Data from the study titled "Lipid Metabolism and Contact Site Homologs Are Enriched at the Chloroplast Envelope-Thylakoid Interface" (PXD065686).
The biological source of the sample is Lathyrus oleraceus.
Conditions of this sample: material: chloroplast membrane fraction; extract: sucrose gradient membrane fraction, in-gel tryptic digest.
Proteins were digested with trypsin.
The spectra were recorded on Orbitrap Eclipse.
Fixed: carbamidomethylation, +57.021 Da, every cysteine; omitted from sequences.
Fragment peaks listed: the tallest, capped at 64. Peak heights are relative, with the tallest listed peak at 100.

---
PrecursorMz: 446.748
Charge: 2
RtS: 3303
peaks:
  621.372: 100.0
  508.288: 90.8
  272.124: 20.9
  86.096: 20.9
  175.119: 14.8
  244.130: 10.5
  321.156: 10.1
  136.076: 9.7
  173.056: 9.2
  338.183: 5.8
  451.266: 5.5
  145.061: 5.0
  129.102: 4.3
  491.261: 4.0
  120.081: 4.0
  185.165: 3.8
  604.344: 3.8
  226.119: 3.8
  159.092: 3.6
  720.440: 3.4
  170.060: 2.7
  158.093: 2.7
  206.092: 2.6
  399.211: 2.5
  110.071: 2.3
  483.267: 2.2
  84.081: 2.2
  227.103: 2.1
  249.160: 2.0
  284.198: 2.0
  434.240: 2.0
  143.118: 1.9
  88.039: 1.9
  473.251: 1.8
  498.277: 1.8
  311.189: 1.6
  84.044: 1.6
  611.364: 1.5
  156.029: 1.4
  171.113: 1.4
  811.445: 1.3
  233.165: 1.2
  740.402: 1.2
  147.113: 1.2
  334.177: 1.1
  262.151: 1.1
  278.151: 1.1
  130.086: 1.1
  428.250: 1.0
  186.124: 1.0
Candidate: DGVIGLYR
Probability correct: 0.99
Chemical formula: C40H65N11O12
Monoisotopic mass: 891.4814 Da
Explained intensity: 85%
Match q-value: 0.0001
From protein: Uncharacterized protein (KIW84_076701, A0A9D4W0K0)
Residues: 324-331
Protein's organism: Pisum sativum
Fragment ions: imm(L/I) at 86.10, a1 at 88.04, imm(Y) at 136.08, internal IG-CO at 143.12, a2 at 145.06, y1-NH3 at 158.09, internal IG at 171.11, b2 at 173.06, y1 at 175.12, a3 at 244.13, b3 at 272.12, internal IGL at 284.20, y5²⁺ at 311.19, y2-NH3 at 321.16, internal GLY at 334.18, y2 at 338.18, y3-NH3 at 434.24, y3 at 451.27, y4-NH3 at 491.26, y4 at 508.29, y5-NH3 at 604.34, y5 at 621.37, y6 at 720.44